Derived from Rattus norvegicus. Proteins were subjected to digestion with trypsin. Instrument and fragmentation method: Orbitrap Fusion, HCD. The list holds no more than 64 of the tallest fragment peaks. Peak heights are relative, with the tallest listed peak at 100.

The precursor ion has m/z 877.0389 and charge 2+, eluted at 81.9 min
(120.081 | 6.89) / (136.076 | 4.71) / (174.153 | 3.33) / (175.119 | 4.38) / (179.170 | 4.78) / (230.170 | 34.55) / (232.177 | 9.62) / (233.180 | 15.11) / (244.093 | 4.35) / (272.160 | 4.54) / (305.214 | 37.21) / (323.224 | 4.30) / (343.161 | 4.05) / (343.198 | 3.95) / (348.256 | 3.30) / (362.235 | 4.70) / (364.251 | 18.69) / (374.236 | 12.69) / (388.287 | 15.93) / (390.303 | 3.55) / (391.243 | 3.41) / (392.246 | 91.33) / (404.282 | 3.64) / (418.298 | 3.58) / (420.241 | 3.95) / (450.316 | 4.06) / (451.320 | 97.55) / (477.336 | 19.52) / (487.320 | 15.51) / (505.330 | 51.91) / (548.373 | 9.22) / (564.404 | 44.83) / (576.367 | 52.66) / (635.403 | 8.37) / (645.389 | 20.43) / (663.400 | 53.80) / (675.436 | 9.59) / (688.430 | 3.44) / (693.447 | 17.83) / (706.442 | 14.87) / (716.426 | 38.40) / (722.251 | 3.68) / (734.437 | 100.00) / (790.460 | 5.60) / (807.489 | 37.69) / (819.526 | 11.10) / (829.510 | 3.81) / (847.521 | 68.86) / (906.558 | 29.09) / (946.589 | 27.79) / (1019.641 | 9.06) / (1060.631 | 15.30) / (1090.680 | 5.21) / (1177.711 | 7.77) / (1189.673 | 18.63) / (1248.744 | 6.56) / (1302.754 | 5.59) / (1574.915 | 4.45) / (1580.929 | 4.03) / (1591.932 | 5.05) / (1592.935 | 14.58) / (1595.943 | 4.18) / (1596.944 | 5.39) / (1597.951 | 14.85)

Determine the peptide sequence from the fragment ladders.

Charge 2+ and m/z 877.0389 put the neutral mass of the precursor at 1752.063 Da.

y-ion ladder, read starting at the C-terminus, from H2O plus a proton (19.018):
y1 451.320: +432.302 = K(+304.21)
y2 564.404: +113.084 = L/I
y3 693.447: +129.043 = E
y4 807.489: +114.042 = N
y5 906.558: +99.069 = V
y6 1019.641: +113.083 = L/I
y7 1090.680: +71.039 = A
y8 1177.711: +87.031 = S
y9 1248.744: +71.033 = A
Subtracting the last y ion from MH+: 504.33 = a gap consistent with L/I + S, or T + V, after taking off the terminal +304.21

From a start of one proton (1.007), the b ions read from the N-terminal end:
b1 392.246: +391.239 = S with the terminal +304.21
b2 505.330: +113.084 = L/I
b3 576.367: +71.037 = A
b4 663.400: +87.033 = S
b5 734.437: +71.037 = A
b6 847.521: +113.084 = L/I
b7 946.589: +99.068 = V
b8 1060.631: +114.042 = N
b9 1189.673: +129.042 = E
b10 1302.754: +113.081 = L/I
(MH+ - H2O) less the final b ion: 432.31 = K(+304.21)

Match = [TMTpro]-SIASAIVNELK[TMTpro], mass (calc.) = 1752.064 Da. Caveat: nothing in these steps tells L from I.

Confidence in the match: very high, 99%
Matched peaks:
b5	734.44
y1	451.32
b1	392.25
b6	847.52
b4	663.40
b3	576.37
b2	505.33
y2	564.40
b5-H2O	716.43
y4	807.49
whole tag	305.21
y5	906.56
b7	946.59
b4-H2O	645.39
a2	477.34
a1	364.25
b9	1189.67
y3	693.45
b2-H2O	487.32
b8	1060.63
a5	706.44
a6	819.53
y3-H2O	675.44
a3	548.37
y6	1019.64
a4	635.40
y8	1177.71
y9	1248.74
y4-NH3	790.46
b10	1302.75
y7	1090.68
IAS internal	272.16
NE internal	244.09
VNE internal	343.16
IASA internal	343.20
b6-H2O	829.51